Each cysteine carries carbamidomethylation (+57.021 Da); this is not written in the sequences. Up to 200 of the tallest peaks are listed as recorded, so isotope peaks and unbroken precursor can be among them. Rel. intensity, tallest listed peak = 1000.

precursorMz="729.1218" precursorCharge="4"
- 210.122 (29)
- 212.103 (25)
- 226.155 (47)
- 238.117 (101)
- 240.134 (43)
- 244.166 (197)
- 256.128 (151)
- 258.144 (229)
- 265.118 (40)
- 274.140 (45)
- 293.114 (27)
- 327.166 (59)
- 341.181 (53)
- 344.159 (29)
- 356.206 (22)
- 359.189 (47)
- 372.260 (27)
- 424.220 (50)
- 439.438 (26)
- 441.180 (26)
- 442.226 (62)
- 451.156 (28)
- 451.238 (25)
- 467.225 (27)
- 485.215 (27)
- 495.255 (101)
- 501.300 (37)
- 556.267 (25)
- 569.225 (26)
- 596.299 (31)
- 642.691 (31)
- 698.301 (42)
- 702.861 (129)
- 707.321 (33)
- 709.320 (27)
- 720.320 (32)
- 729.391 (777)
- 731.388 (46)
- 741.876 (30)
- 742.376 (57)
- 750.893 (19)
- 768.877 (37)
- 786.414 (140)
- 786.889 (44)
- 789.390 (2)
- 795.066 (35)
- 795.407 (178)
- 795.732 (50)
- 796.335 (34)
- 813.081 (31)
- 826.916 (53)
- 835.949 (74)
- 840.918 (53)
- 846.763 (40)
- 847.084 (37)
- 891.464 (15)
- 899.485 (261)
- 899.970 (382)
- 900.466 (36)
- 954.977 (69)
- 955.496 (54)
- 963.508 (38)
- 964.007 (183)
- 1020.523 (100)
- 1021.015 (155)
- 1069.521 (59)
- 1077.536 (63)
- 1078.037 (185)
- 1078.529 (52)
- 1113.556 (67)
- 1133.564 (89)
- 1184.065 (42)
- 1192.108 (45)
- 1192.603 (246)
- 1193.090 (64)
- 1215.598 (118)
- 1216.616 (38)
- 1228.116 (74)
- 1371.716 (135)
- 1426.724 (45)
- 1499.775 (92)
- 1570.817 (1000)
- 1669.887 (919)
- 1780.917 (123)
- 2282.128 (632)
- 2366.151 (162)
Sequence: SVATTATGANNQQVAQRPSATQTEEKPK - 99%
PTMs: none; Theoretical neutral mass: 2912.4588 Da; Explained intensity: 56%; Backbone bonds with an ion: 18 of 27; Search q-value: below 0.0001; Observed mass: 2912.458 Da; Residues the ladder does not order: S1-A3, T5-A6, P18-Q22, T23-E24, P27-K28
Peak annotations:
226.155,y2-H2O
238.117,internal PSA-H2O
240.134,b3-H2O
244.166,y2
256.128,internal PSA
258.144,b3
274.140,internal ATT
341.181,b4-H2O
359.189,b4
372.260,y3
442.226,b5-H2O
501.300,y4
731.388,y6
741.876,y13-NH3++
742.376,y20+++
795.066,y22+++
826.916,y15-NH3++
840.918,b17-H2O++
899.485,y16++
954.977,y17-NH3++
963.508,y17++
1020.523,y18++
1077.536,y19++
1133.564,b23-H2O++
1192.108,y22++
1215.598,y11
1371.716,y12
1499.775,y13
1570.817,y14
1669.887,y15
1780.917,y16-NH3
2282.128,y21
2366.151,y22-NH3

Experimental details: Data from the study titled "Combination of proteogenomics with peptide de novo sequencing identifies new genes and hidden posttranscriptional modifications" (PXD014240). Species sampled: Sordaria macrospora. Experimental condition: strain: R19027 (wild type); genotype: wild type; genome: PRJNA391581; material: mycelium; time: 7 days; medium: BMM liquid medium; method: trypsin digestion, pH 8. Proteins were subjected to digestion with trypsin.